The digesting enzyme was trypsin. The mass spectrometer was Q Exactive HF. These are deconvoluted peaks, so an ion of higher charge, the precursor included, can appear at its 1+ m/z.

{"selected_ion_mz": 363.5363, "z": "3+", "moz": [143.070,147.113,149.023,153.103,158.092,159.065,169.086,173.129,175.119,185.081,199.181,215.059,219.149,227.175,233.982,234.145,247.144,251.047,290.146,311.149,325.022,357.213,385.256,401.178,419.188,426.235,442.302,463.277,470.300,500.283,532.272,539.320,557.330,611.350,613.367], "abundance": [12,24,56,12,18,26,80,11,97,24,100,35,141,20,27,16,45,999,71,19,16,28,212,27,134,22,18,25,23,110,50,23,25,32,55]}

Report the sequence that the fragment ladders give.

The precursor m/z of 363.5363 at charge 3+ translates to a neutral mass of 1087.587 Da.

y ions: C-terminus first, starting mass water plus a proton (19.018):
y1 175.119: +156.101 = R
y2 290.146: +115.027 = D
y3 419.188: +129.042 = E
y4 532.272: +113.084 = L/I
Last y ion to whole peptide (MH+): 556.32 = an unread stretch

b series, read from the N-terminus, starting from a proton (1.007):
b? 357.213: +356.206 = an unread stretch
b? 470.300: +113.087 = L/I
b? 557.330: +87.030 = S

Putting the steps together: <gap 356.206>LSLEDR. This is not a full sequence. L stands for leucine or isoleucine, which have the same mass.

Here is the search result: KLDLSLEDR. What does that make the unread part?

The gap of 356.206 is KLD, calculated 356.206.
Total: 1087.587 Da calculated, 1087.587 Da from the precursor.

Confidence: 99%
Marked peaks:
- y1-NH3, 158.092
- y1, 175.119
- y2, 290.146
- b3, 357.213
- y3-H2O, 401.178
- y3, 419.188
- a4, 442.302
- b4, 470.300
- y4, 532.272
- b5-H2O, 539.320
- b5, 557.330